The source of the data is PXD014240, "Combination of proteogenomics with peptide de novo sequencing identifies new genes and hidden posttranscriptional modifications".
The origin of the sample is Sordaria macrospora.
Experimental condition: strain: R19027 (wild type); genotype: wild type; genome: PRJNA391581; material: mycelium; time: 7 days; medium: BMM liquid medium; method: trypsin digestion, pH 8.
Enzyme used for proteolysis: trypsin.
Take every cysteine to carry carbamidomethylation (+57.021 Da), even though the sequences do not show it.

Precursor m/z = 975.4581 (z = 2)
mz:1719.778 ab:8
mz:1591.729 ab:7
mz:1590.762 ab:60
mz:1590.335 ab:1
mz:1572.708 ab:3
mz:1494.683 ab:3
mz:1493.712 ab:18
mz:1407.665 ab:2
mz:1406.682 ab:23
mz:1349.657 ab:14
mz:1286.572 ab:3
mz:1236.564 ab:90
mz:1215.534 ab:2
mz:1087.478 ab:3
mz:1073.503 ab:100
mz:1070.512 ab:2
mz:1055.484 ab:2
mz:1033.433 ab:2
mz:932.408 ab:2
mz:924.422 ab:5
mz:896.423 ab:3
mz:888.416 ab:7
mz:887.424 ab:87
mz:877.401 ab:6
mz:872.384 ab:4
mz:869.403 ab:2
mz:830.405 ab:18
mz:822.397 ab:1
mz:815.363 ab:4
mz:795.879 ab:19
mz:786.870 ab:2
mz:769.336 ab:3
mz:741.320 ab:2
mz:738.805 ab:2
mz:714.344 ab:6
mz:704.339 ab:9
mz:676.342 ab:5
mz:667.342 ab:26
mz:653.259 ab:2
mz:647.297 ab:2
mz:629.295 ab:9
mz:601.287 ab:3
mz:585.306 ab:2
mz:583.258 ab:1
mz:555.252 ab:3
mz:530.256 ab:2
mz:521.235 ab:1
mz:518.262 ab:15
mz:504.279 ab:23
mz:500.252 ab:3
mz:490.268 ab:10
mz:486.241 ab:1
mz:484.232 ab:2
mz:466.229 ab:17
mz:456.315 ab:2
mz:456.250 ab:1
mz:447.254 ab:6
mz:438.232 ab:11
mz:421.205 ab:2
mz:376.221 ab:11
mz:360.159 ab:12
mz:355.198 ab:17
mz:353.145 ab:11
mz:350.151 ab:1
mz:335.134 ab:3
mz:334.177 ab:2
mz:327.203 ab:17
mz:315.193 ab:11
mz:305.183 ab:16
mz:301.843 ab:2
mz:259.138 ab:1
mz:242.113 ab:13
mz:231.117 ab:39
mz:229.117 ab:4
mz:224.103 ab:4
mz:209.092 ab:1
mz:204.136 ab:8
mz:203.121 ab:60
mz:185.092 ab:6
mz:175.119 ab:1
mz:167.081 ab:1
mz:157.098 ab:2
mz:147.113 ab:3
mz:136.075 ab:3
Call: MVEPSGLYWGYYGAATGK - 0.99
Formula: C91H128N20O26S | Error: -0.7 ppm | Bonds covered: 16 of 17 | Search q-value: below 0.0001 | Source protein: Uncharacterized protein (SMACR_05977, A0A8S8ZUR8) | Measured neutral mass: 1948.902 Da | Peptide ends: one end was not made by the enzyme | Order not fixed by the main ion series: M1-V2
Fragment annotation: 136.075 immonium Y, 147.113 y1+, 157.098 int. PS-CO, 167.081 int. PS-H2O, 185.092 int. PS, 203.121 a2+, 204.136 y2+, 224.103 int. PSG-H2O, 229.117 int. VE, 231.117 b2+, 242.113 int. PSG, 305.183 y3+, 334.177 int. GLY, 350.151 int. YW, 355.198 int. PSGL, 360.159 b3+, 376.221 y4+, 421.205 int. SGLY, 447.254 y5+, 504.279 y6+, 518.262 int. PSGLY, 583.258 b6-H2O+, 667.342 y7+, 704.339 int. PSGLYW, 714.344 b7+, 786.870 y15-H2O++, 795.879 y15++, 830.405 y8+, 869.403 y9-H2O+, 877.401 b8+, 887.424 y9+, 1055.484 y10-H2O+, 1073.503 y10+, 1236.564 y11+, 1349.657 y12+, 1406.682 y13+, 1493.712 y14+, 1590.762 y15+, 1719.778 y16+